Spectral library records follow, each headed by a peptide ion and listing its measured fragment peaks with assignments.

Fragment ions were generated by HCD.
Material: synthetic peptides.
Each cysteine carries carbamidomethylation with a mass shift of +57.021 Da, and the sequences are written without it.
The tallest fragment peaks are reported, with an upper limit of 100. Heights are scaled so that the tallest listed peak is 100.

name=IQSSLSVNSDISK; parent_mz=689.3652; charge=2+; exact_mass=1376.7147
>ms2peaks
131.118 [100]
242.150 [94] "b2"
234.145 [81] "y2"
849.431 [66] "y8"
1136.576 [63] "y11"
663.332 [63] "y6"
129.102 [61] "y1-H2O"
225.124 [57] "b2-NH3"
888.436 [51]
147.113 [44] "y1"
549.287 [41] "y5"
762.404 [35] "y7"
175.119 [34]
347.228 [34] "y3"
317.107 [33] "int(NSD)"
357.177 [32]
120.081 [32]
201.123 [32]
503.209 [30]
270.144 [30] "int(SSL-H2O)"
208.097 [27]
130.087 [27] "y1-NH3"
202.081 [26]
110.072 [26]
329.182 [24] "b3"
1083.529 [24]
887.457 [22]
462.255 [22] "y4"
187.108 [21]
485.201 [20]
831.402 [20]
216.097 [20]
301.152 [20] "int(SVN)"
229.118 [19]
375.188 [19] "int(SSLS)"
348.155 [19]
201.087 [18]
456.246 [18]
1049.545 [17] "y10"
380.192 [17]
197.129 [17]
288.155 [17] "int(SSL)"
226.119 [16]
136.075 [16]
252.134 [16]
398.203 [15] "b4-H2O"
244.165 [15]
1118.552 [15]
245.096 [15]
169.133 [15]
468.208 [14]
216.134 [14] "y2-H2O"
962.513 [14] "y9"
215.139 [14]
616.299 [14]
173.128 [13]
169.097 [13]
416.179 [13] "int(VNSD)"
214.155 [13] "a2"
790.360 [13]
183.113 [12]
157.133 [12]
101.070 [12] "imm. Q"
219.113 [12]
267.109 [12]
763.392 [12]
791.379 [12]
199.181 [12]
198.088 [12]
646.307 [12] "y6-NH3"
623.817 [12] "y12-H2O^2"
285.119 [11]
260.196 [11]
181.096 [11]
282.184 [11]
143.118 [11]
159.113 [11]
133.043 [10]
438.232 [10]
359.194 [10]
886.441 [10]
685.307 [10]
171.076 [10]
311.171 [10] "b3-H2O"
446.235 [10]
244.132 [10]
381.176 [10]
835.383 [10]
599.271 [10]
1247.583 [10]
339.170 [9]
200.140 [9]
166.086 [9]
900.408 [9]
487.295 [9]
213.086 [9]
614.818 [9]
402.201 [9]
1135.509 [9]
343.160 [9]
Chance of being right: 99%

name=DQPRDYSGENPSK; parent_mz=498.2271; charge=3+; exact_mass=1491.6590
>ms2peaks
625.294 [100] "y11^2"
133.061 [33]
331.198 [22] "y3"
919.391 [20] "b8"
244.093 [16] "b2"
129.102 [11] "y1-H2O"
631.305 [11] "y6"
227.066 [11] "b2-NH3"
616.288 [10] "y11-H2O^2"
718.336 [8] "y7"
768.389 [7]
805.343 [7]
147.113 [7] "y1"
445.241 [7] "y4"
557.294 [6]
574.282 [6] "y5"
226.082 [5] "b2-H2O"
209.056 [5]
671.336 [5]
136.076 [5] "imm. Y"
460.195 [5] "b8^2"
369.189 [4] "int(PRD)"
619.281 [4] "int(PRDYS)"
234.144 [4] "y2"
201.123 [4]
129.066 [3]
533.765 [3]
130.086 [3] "y1-NH3"
612.280 [3]
185.091 [3] "int(PS)"
184.072 [3]
440.251 [3]
462.277 [3]
374.175 [3]
504.259 [3]
313.187 [3] "y3-H2O"
210.040 [3]
724.395 [3]
216.098 [2] "a2"
181.060 [2]
1103.468 [2]
775.341 [2] "b6"
996.427 [2] "y9"
115.050 [2]
384.698 [2]
891.393 [2] "a8"
882.420 [2]
899.483 [2]
577.276 [2]
341.183 [2]
902.365 [2] "b8-NH3"
254.161 [2] "int(PR)"
784.457 [2]
229.118 [2]
486.884 [2]
157.097 [2] "y3-H2O^2"
607.778 [2]
216.134 [2] "y2-H2O"
453.883 [2]
680.815 [2] "y12-NH3^2"
881.400 [2] "y8"
199.071 [2]
386.215 [2]
428.217 [2] "y4-NH3"
599.358 [2]
102.055 [2] "imm. E"
311.173 [2]
532.252 [2] "int(PRDY)"
373.210 [2]
508.730 [2]
777.349 [2]
480.226 [2] "b4-NH3"
826.483 [2]
676.303 [2] "int(PRDYSG)"
576.769 [2] "y10^2"
1079.558 [2]
539.785 [1]
601.281 [1]
336.172 [1]
656.365 [1]
779.413 [1]
251.104 [1] "int(YS)"
197.128 [1]
213.087 [1]
110.071 [1]
598.358 [1]
556.270 [1] "y5-H2O"
1085.475 [1]
427.229 [1] "y4-H2O"
141.102 [1]
173.128 [1]
442.236 [1]
212.104 [1] "int(NP)"
486.548 [1]
489.242 [1]
145.061 [1] "int(SG)"
552.248 [1]
696.856 [1]
356.655 [1]
383.192 [1]
Chance of being right: 99%

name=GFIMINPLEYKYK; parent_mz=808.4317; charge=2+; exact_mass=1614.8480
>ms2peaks
1054.556 [100] "y8"
318.181 [98] "b3"
940.512 [80] "y7"
243.116 [79]
1373.635 [58]
1167.645 [56] "y9"
1298.679 [50] "y10"
449.219 [43] "b4"
1265.566 [38]
581.362 [33]
673.792 [32]
468.283 [30]
1299.661 [27]
450.277 [26]
205.097 [25] "b2"
251.152 [25]
332.209 [23]
350.219 [23]
649.848 [22] "y10^2"
1364.637 [22]
601.336 [20] "y4"
486.284 [20]
631.343 [19] "int(PLEYK)"
695.414 [19]
650.362 [18]
664.795 [18]
706.391 [18] "y11^2"
438.275 [18] "y3"
790.465 [16]
776.401 [16]
562.307 [15] "b5"
245.131 [15]
223.155 [14]
776.885 [14]
799.923 [14] "prec-NH3^2"
175.120 [14]
410.242 [13]
798.916 [13]
177.102 [13] "a2"
399.262 [13]
485.282 [12]
310.177 [12] "y2"
217.137 [12]
305.183 [11]
786.922 [11]
677.395 [11]
730.384 [11] "y5"
147.113 [10] "y1"
1365.615 [10]
421.226 [10] "a4"
129.102 [9] "y1-H2O"
273.161 [9]
120.081 [9] "imm. F"
1203.618 [9]
1037.532 [9] "y8-NH3"
386.206 [9]
355.198 [9]
605.339 [9]
228.135 [9]
337.187 [8]
564.324 [8]
434.265 [8]
771.397 [8] "y12-NH3^2"
110.071 [8]
261.158 [8]
326.245 [8]
227.175 [8]
213.160 [8]
1411.783 [8] "y11"
373.229 [7]
512.342 [7]
1242.354 [7]
908.455 [7]
718.341 [7]
702.996 [7]
1192.633 [7]
1095.549 [7]
617.298 [7]
504.296 [7]
731.375 [7]
1118.678 [7]
716.344 [7]
472.255 [6]
689.389 [6]
767.896 [6]
923.446 [6]
527.781 [6] "y8^2"
268.169 [6]
534.313 [6] "a5"
733.397 [6]
584.098 [6]
575.305 [6]
360.561 [5]
144.112 [3]
176.633 [3]
138.462 [3]
154.520 [3]
150.635 [3]
Chance of being right: 99%